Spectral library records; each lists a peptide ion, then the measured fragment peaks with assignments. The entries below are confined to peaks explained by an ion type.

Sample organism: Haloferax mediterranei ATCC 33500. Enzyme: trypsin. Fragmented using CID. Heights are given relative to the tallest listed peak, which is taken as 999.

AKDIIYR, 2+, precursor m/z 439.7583
mz[679.375]=999 (y5)
mz[200.138]=549 (b2)
mz[84.081]=540 (immonium K-NH3)
mz[564.347]=370 (y4)
mz[404.236]=272 (y6++)
mz[428.247]=261 (b4)
mz[451.261]=200 (y3)
mz[430.753]=193 (prec-H2O++)
mz[410.231]=153 (b4-H2O)
mz[662.346]=134 (y5-NH3)
mz[321.153]=104 (y2-NH3)
mz[175.119]=91 (y1)
mz[434.234]=54 (y3-NH3)
mz[86.098]=52 (immonium L/I)
mz[112.085]=49 (immonium R-NH3)
mz[315.162]=47 (b3)
How sure: 98%

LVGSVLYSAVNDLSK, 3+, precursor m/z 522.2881
mz[136.076]=999 (immonium Y)
mz[86.096]=719 (immonium L/I)
mz[833.428]=422 (y8)
mz[185.164]=370 (a2)
mz[72.080]=274 (immonium V)
mz[234.145]=263 (y2)
mz[213.160]=232 (b2)
mz[576.303]=232 (y5)
mz[226.120]=230 (VGS-H2O internal)
mz[216.133]=214 (y2-H2O)
mz[159.075]=196 (SA internal)
mz[60.043]=180 (immonium S)
mz[438.269]=172 (b5-H2O)
mz[675.354]=171 (y6)
mz[456.283]=165 (b5)
mz[462.252]=155 (y4)
mz[569.364]=147 (b6)
mz[746.403]=119 (y7)
mz[244.129]=94 (VGS internal)
mz[996.488]=87 (y9)
mz[129.100]=61 (y1-H2O)
How sure: 90%

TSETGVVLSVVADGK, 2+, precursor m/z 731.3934
mz[887.520]=999 (y9)
mz[788.448]=969 (y8)
mz[675.363]=914 (y7)
mz[171.076]=574 (b2-H2O)
mz[390.199]=451 (y4)
mz[300.119]=438 (b3-H2O)
mz[1144.653]=403 (y12)
mz[637.354]=402 (y13++)
mz[575.263]=398 (b6)
mz[722.378]=384 (prec-H2O++)
mz[102.055]=370 (immonium E)
mz[557.257]=362 (b6-H2O)
mz[231.096]=340 (ET internal)
mz[1043.612]=335 (y11)
mz[217.083]=314 (SE internal)
mz[189.084]=301 (b2)
mz[489.264]=286 (y5)
mz[419.174]=244 (b4)
mz[1273.690]=227 (y13)
mz[161.091]=226 (a2)
mz[204.133]=206 (y2)
mz[987.584]=204 (y10 13C)
mz[547.270]=191 (a6)
mz[258.145]=189 (TGV internal)
mz[986.576]=182 (y10)
mz[375.149]=180 (SETG internal)
mz[213.084]=180 (ET-H2O internal)
mz[674.332]=167 (b7)
mz[628.335]=160 (y13-H2O++)
mz[84.079]=149 (immonium K-NH3)
mz[787.422]=147 (b8)
How sure: 99%